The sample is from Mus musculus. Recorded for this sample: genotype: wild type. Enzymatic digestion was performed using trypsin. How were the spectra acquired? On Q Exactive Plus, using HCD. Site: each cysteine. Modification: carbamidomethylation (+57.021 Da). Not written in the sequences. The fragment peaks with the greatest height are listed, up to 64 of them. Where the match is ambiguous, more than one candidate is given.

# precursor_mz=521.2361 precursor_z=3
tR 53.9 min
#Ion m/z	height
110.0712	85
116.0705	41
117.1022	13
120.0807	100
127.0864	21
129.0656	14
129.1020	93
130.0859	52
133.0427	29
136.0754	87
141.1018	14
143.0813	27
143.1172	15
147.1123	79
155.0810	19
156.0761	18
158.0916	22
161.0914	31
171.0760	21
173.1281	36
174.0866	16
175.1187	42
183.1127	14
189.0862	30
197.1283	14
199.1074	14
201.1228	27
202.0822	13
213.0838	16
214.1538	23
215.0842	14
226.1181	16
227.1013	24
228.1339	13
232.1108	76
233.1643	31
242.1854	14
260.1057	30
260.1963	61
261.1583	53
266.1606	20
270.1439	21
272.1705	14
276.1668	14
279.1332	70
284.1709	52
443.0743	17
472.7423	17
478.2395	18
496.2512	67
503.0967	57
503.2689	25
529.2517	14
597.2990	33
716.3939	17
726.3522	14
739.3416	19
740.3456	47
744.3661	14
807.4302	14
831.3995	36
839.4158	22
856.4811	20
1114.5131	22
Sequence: STVCGPESFTPDHK
Confidence: 99%
Could also be: none in contention
Chemical formula: C66H100N18O24S | Calculated mass: 1560.6879 Da | Backbone bonds with an ion: 9 of 13 | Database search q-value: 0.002 | Stretches of unproven order: S1-T2, V3-C4, P6-E7, P11-D12
Peak identities: y1+ = 147.1123; y2+ = 284.1709; y4+ = 496.2512; y5+ = 597.2990; y6+ = 744.3661; y7+ = 831.3995; y9++ = 529.2517; y10+ = 1114.5131; b2+ = 189.0862; y1-H2O+ = 129.1020; y1-NH3+ = 130.0859; y2-H2O+ = 266.1606; y4-H2O+ = 478.2395; y6-H2O+ = 726.3522; b2-H2O+ = 171.0760; b3-H2O+ = 270.1439; a2+ = 161.0914; imm. H = 110.0712; imm. F = 120.0807; imm. C(cam) = 133.0427